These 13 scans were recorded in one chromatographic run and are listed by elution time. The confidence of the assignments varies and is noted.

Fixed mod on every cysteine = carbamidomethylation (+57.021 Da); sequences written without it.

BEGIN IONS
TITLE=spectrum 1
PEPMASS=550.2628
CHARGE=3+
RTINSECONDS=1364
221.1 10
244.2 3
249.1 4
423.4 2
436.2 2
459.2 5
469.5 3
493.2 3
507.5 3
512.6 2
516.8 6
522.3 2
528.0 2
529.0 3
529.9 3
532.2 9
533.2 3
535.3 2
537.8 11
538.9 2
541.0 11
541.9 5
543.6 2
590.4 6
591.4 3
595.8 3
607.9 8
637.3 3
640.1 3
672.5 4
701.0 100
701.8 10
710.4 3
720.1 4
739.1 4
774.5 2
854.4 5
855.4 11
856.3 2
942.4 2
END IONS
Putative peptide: TFGECRPQVDPASGK - 95%
Peak labels: a2 221.1 | b2 249.1 | y5 459.2 | y10^2 528.0 | b10^2 595.8 | y11^2 607.9 | y12^2 672.5 | y13^2 701.0 | y14^2 774.5

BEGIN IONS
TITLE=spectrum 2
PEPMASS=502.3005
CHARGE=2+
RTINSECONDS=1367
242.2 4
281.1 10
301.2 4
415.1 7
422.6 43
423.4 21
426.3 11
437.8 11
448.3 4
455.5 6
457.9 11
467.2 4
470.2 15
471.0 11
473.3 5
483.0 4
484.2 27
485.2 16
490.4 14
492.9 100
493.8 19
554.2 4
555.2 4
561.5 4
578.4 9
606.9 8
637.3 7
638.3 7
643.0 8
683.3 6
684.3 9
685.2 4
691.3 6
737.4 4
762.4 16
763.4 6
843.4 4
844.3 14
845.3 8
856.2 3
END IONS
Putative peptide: LKAPPAPPAAA - 70%; anything else - 30%
Peak labels: b2 242.2 | b9^2 422.6 | y5 426.3 | b10^2 457.9 | b5-NH3 490.4 | precursor-H2O^2 492.9 | b6-NH3 561.5 | b6 578.4 | y8 691.3 | y9 762.4 | y9 iso1 763.4 | b9 843.4

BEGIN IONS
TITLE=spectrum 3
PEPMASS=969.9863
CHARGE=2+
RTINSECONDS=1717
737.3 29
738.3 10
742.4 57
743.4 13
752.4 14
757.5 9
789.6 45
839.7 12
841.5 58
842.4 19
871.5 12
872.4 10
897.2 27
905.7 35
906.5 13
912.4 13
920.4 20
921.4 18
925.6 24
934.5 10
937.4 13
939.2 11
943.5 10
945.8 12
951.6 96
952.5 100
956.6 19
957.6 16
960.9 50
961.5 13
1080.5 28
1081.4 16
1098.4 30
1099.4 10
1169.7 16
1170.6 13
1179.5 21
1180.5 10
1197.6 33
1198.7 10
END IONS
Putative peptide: none found

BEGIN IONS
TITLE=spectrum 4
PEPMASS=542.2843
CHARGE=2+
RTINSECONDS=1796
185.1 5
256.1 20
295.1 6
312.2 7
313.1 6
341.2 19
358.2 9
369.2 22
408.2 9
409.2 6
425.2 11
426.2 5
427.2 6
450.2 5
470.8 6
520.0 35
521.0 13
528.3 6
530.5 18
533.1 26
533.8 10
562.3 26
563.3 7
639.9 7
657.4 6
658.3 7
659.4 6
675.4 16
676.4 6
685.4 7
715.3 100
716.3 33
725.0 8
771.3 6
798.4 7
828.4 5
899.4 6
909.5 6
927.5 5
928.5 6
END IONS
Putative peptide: LAALPEGPCR - 70%; anything else - 30%
Peak labels: b2 185.1 | b3 256.1 | a4 341.2 | y6^2 358.2 | b4 369.2 | y8^2 450.2 | precursor-H2O^2 533.1 | y6 715.3 | y6 iso1 716.3 | y7 828.4 | y8 899.4 | b9 909.5

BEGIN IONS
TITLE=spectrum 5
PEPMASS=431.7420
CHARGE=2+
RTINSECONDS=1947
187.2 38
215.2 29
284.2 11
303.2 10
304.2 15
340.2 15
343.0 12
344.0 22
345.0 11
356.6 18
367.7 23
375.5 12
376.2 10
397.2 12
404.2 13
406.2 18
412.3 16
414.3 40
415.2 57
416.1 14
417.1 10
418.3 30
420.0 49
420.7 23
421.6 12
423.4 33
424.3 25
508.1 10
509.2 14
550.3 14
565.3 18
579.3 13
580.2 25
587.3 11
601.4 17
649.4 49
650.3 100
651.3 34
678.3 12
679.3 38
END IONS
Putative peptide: ALVAFEGR - 50%; anything else - 50%
Peak labels: y2-NH3 215.2 | b3 284.2 | y4 508.1 | y5 579.3 | y6 678.3

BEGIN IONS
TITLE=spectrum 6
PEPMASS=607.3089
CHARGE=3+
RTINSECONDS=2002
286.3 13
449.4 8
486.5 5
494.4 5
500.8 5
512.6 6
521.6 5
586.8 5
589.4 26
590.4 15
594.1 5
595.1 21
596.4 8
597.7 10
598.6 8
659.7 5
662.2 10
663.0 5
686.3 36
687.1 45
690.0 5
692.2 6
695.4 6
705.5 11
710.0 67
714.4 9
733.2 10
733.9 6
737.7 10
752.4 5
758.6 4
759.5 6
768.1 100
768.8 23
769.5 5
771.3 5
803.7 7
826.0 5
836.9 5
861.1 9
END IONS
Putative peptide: unidentified

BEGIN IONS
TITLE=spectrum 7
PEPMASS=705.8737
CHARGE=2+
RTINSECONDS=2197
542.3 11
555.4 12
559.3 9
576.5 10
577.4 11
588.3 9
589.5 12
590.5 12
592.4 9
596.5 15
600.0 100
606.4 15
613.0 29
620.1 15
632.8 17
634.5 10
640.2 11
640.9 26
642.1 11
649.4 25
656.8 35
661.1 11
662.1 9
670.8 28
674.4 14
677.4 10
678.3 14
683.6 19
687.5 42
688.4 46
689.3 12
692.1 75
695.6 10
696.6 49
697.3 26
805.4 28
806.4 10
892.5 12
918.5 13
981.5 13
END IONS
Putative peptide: QMQPPRPRTGSR - 50%; PPRAPSGSSTAAGVR - 5%; anything else - 45%
The evidence is split between these peptides.
Peak labels (first sequence): y5-NH3 559.3 | y5 or y10^2 576.5 | precursor-H2O^2 696.6

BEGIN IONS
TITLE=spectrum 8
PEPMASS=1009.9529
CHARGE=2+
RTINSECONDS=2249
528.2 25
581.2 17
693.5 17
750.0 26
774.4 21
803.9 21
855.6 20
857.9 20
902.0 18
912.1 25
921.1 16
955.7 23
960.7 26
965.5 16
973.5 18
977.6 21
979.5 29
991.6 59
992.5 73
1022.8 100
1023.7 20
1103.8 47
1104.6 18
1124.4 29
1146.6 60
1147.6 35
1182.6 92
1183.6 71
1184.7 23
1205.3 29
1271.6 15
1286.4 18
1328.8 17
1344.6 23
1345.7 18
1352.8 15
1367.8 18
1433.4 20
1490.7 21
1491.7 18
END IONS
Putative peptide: not identified

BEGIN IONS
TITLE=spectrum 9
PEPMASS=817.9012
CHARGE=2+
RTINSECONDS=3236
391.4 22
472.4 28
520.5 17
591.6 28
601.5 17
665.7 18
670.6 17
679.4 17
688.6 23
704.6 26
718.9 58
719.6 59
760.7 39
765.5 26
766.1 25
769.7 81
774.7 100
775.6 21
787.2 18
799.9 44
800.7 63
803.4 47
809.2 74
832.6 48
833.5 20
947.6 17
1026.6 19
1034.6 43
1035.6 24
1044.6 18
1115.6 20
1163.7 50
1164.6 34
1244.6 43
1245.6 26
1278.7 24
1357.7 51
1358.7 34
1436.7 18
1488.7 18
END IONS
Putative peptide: unassigned

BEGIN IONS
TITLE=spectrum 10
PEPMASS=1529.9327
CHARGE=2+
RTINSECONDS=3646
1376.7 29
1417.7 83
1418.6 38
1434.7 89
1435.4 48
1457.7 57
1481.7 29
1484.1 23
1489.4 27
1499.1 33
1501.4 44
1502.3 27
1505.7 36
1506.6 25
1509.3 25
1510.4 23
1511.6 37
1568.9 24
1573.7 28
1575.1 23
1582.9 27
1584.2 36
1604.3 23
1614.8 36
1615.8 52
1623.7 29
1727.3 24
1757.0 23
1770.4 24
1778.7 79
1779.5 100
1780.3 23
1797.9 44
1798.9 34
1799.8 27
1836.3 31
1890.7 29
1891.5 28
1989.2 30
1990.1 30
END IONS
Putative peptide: unassigned

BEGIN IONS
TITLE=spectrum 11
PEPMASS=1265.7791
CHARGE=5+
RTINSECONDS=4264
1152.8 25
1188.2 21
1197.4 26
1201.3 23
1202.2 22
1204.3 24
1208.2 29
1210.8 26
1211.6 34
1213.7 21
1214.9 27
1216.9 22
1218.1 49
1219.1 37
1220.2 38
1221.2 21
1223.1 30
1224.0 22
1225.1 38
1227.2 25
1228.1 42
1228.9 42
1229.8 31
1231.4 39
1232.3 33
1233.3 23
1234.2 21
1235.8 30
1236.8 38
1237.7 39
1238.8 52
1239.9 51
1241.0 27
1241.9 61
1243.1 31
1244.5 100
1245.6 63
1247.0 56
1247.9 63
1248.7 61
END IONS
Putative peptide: no confident match

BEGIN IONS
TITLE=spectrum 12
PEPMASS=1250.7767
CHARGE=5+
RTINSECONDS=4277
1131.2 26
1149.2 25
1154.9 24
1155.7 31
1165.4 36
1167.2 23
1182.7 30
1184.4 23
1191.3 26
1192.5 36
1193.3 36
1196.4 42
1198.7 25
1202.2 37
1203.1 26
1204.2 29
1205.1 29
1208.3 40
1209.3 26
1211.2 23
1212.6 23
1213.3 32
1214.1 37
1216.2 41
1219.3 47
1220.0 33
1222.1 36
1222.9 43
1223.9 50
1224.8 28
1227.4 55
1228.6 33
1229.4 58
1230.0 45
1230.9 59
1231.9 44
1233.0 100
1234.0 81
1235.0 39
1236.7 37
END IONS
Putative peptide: no peptide assigned

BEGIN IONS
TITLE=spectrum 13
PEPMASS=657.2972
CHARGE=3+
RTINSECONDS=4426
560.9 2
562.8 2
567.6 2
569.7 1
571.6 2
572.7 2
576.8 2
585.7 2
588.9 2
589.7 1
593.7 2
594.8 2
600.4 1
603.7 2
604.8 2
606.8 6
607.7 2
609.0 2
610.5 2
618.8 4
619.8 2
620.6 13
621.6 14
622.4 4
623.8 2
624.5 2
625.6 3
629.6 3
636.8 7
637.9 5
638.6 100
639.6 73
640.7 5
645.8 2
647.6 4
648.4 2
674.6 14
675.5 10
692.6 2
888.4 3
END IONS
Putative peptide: unassigned

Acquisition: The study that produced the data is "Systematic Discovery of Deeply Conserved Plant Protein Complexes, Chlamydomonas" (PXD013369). Organism: Chlamydomonas reinhardtii. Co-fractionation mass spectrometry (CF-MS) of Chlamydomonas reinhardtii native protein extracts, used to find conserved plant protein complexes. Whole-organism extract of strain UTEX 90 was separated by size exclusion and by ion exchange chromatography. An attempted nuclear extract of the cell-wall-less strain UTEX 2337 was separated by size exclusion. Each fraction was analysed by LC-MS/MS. The sample: run type: fraction series; material: whole cells; fraction: 50. Protease for the digest: trypsin. The fragmentation method was CID. Fragment tolerance: 0.5 m/z.